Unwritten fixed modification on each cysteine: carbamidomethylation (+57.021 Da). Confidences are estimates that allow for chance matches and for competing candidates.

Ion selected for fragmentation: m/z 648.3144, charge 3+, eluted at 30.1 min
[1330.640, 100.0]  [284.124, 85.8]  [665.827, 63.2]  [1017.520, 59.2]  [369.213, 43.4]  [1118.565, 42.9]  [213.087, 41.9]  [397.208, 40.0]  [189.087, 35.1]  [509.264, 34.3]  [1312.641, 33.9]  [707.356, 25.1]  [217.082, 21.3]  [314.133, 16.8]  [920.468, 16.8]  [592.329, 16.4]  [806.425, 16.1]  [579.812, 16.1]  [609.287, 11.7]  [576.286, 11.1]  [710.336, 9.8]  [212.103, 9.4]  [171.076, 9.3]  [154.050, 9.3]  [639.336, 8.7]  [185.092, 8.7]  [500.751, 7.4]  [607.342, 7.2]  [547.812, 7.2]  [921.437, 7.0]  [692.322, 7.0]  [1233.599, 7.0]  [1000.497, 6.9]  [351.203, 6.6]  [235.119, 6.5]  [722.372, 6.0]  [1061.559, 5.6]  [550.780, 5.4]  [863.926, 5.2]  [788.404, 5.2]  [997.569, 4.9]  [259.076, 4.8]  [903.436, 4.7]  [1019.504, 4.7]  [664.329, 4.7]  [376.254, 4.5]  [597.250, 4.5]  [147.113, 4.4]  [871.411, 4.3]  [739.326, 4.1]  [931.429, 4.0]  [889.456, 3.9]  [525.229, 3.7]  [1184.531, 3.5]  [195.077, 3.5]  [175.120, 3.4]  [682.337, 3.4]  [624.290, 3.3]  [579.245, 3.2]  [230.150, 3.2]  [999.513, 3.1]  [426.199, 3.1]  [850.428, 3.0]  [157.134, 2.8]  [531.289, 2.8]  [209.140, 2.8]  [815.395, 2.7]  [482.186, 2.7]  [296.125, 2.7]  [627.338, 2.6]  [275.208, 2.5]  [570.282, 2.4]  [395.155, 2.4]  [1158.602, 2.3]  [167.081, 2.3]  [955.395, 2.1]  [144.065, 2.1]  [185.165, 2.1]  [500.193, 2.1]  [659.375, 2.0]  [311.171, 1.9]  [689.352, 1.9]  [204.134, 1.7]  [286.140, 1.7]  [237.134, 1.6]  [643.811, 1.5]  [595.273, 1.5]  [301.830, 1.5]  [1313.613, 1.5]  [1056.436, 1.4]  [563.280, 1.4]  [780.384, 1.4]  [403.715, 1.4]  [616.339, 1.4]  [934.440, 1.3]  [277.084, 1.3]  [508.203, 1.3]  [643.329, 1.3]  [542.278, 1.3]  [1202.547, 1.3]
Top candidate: SEPDAIPDTPNVDSETKK
Posterior probability: 99%
Mods: none
Molecular formula: C81H131N21O34
Theoretical neutral mass: 1941.9167 Da
Explained intensity: 77%
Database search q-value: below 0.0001
From protein: MON2 protein (SMACR_03354, A0A8S8ZKV0)
Protein positions: 1704-1721
Order taken from the database: S1-E2, D4-A5, S14-E15
Fragment ions: 147.11 (y1), 185.09 (internal-PD-CO), 189.09 (a2), 212.10 (internal-PN), 213.09 (internal-PD), 217.08 (b2), 230.15 (internal-TK), 275.21 (y2), 284.12 (internal-PDA), 286.14 (a3), 296.13 (b3-H2O), 311.17 (internal-PNV), 314.13 (b3), 376.25 (y3), 397.21 (internal-PDAI), 403.72 (y7^2), 426.20 (internal-PNVD), 482.19 (b5-H2O), 500.19 (b5), 500.75 (y9-NH3^2), 509.26 (y9^2), 525.23 (internal-PDTPN), 550.78 (y10-H2O^2), 576.29 (y16^3), 592.33 (y5), 595.27 (b6-H2O), 609.29 (internal-PDAIPD), 665.83 (y12^2), 682.34 (a7), 689.35 (y6-H2O), 692.32 (b7-H2O), 707.36 (y6), 710.34 (b7), 722.37 (y13^2), 806.43 (y7), 815.40 (y15^2), 863.93 (y16^2), 903.44 (y8-NH3), 920.47 (y8), 999.51 (y9-H2O), 1000.50 (y9-NH3), 1017.52 (y9), 1118.57 (y10), 1233.60 (y11), 1312.64 (y12-H2O), 1313.61 (y12-NH3), 1330.64 (y12)

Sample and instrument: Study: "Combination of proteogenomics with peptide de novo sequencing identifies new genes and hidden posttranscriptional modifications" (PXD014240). Sample from Sordaria macrospora. Sample conditions: strain: R19027 (wild type); genotype: wild type; genome: PRJNA391581; material: mycelium; time: 7 days; medium: BMM liquid medium; method: trypsin digestion, pH 8. The protein sample was treated with trypsin for digestion.